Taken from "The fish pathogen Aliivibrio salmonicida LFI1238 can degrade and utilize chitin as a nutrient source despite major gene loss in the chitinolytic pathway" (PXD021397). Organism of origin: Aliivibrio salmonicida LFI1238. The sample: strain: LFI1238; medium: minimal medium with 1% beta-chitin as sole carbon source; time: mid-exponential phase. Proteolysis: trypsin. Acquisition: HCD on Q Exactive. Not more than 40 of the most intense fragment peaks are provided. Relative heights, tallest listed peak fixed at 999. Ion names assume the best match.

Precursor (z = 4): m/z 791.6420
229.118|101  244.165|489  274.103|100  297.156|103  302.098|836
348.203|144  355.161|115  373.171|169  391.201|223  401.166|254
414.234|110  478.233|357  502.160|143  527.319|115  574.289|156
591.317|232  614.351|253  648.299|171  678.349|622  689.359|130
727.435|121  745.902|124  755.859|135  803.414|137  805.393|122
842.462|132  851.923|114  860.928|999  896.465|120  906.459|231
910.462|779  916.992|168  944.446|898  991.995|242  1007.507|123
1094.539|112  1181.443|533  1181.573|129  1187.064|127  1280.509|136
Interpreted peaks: 244.165 [y2]; 391.201 [y3]; 478.233 [y4]; 591.317 [y5]; 906.459 [y8]; 1007.507 [y9]; 1094.539 [y10]; 1181.573 [y11]; 348.203 [b3]; 689.359 [b12^2]; 745.902 [b13^2]; 803.414 [b14^2]; 860.928 [b15^2]; 574.289 [b15^3]; 910.462 [b16^2]; 991.995 [b17^2]; 1187.064 [b21^2]; 414.234 [y4-CH4SO]; 527.319 [y5-CH4SO]; 614.351 [y6-CH4SO]; 727.435 [y7-CH4SO]; 842.462 [y8-CH4SO]; 851.923 [b15-H2O^2]; 229.118 [internal-DL]
Candidate: PLHSKDTVRDDLLDDVYSSTDLSLSM[Oxidation]PK
How sure: high, 99%
Modifications: oxidation on M26
Calculated mass: 3162.5391 Da
Error: -0.1 ppm
Bonds covered: 15 of 27
Source protein: Glutamate decarboxylase (gadB, B6EJL8)
Organism: Aliivibrio salmonicida
Precursor neutral mass: 3162.539 Da